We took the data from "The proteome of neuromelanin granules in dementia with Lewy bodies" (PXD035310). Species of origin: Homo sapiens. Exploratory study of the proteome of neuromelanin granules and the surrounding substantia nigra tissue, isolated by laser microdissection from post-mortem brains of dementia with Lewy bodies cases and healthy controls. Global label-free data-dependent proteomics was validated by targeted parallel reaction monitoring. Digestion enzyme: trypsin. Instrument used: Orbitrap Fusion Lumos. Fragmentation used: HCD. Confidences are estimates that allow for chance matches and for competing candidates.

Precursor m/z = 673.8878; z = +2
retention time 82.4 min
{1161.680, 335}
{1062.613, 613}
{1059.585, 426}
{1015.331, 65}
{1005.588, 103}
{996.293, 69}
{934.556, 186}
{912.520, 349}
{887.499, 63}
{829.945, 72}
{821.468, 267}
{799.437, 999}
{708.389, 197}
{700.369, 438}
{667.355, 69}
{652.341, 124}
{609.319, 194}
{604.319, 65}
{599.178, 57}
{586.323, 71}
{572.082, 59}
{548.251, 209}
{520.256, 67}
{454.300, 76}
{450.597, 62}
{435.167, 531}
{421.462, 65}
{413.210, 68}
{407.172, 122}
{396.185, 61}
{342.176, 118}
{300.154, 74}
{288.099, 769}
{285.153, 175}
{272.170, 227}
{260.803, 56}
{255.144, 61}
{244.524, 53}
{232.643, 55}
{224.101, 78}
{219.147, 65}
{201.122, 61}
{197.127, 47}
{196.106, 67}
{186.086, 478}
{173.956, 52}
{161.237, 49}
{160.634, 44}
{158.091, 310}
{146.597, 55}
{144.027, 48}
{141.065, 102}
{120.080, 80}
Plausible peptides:
  (+57.02)-GAVGALLVYDIAK, 55%
  something else, 45%
Measured neutral mass: 1345.761 Da
Labelled peaks: 158.091 = a2, 186.086 = b2, 201.122 = y2-NH3, 285.153 = b3, 300.154 = int DIA, 342.176 = b4, 413.210 = b5, 609.319 = y5, 708.389 = y6, 821.468 = y7, 934.556 = y8, 1005.588 = y9, 1062.613 = y10, 1161.680 = y11